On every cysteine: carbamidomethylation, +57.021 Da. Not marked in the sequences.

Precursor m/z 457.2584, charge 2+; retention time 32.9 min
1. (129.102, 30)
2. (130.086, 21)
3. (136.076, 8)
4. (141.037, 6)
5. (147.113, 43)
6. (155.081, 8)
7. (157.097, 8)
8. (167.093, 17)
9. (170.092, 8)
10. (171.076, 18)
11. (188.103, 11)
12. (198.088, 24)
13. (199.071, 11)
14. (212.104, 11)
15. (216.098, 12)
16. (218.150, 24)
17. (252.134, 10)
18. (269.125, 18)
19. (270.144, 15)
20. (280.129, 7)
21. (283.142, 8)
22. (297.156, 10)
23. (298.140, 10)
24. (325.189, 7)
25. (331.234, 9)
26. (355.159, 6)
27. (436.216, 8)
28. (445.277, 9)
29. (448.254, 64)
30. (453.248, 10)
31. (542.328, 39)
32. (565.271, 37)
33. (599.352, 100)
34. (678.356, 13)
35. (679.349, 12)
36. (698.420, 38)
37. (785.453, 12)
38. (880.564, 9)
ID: QSVGPNLAK
Posterior probability: 99%
Also possible: -
Modified residues: none; Calculated monoisotopic mass: 912.5029 Da; Mass error: -0.7 ppm; Explained intensity: 81%; Bonds covered: 8 of 8; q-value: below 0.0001; From protein: Interferon-inducible double-stranded RNA-dependent protein kinase activator A homolog isoform X1 (LOC113498572, A0A7E5W1E9); Protein positions: 299-307; Neutral mass: 912.502 Da; Residues whose order the peaks leave open: none
Assigned peaks:
129.102  y(1)-H2O+
130.086  y(1)-NH3+
147.113  y(1)+
155.081  GP internal
157.097  VG internal
188.103  a(2)+
198.088  b(2)-H2O+
199.071  b(2)-NH3+
212.104  PN internal
216.098  b(2)+
218.150  y(2)+
269.125  GPN internal
297.156  b(3)-H2O+
298.140  b(3)-NH3+
325.189  PNL internal
331.234  y(3)+
355.159  b(4)-NH3+
445.277  y(4)+
448.254  p-H2O++
542.328  y(5)+
565.271  b(6)-H2O+
599.352  y(6)+
678.356  b(7)-H2O+
698.420  y(7)+
785.453  y(8)+

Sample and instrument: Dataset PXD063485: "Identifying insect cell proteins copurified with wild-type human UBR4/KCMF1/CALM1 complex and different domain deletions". The origin of the sample is Trichoplusia ni. Recorded for this sample: strain: High Five cells; material: purified recombinant human UBR4/KCMF1/CALM1 complex with copurified insect proteins; extract: HisTrap affinity and size-exclusion purification. The digest was prepared with trypsin. Spectra were acquired by HCD fragmentation; the instrument was Orbitrap Exploris 480.